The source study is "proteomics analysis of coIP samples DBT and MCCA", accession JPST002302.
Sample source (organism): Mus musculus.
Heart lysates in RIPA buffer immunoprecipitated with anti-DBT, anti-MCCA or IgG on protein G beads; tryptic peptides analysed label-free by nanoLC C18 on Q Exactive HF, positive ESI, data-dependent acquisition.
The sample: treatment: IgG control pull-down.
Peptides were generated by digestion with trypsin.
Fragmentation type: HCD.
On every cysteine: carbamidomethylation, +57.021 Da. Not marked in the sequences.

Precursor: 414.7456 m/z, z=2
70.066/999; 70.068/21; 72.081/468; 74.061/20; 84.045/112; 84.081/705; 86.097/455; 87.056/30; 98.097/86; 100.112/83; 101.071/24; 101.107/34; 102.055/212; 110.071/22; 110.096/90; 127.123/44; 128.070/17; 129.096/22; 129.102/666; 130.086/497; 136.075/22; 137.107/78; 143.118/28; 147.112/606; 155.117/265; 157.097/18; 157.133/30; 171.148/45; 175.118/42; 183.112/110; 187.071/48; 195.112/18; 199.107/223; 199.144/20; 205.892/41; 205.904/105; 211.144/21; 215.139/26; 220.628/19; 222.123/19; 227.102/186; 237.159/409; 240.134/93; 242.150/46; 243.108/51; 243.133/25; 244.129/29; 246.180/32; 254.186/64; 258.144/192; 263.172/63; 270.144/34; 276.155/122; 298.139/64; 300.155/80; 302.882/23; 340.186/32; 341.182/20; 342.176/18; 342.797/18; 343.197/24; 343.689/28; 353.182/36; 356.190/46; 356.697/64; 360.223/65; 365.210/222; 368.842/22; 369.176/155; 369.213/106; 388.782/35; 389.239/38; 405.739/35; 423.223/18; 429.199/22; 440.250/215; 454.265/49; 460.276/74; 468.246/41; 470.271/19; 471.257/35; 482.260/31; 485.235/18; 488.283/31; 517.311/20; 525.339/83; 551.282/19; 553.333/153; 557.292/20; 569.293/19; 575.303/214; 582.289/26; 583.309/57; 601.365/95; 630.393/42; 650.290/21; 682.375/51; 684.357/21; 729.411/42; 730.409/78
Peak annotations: none made
Candidate: unidentified
Neutral mass: 827.477 Da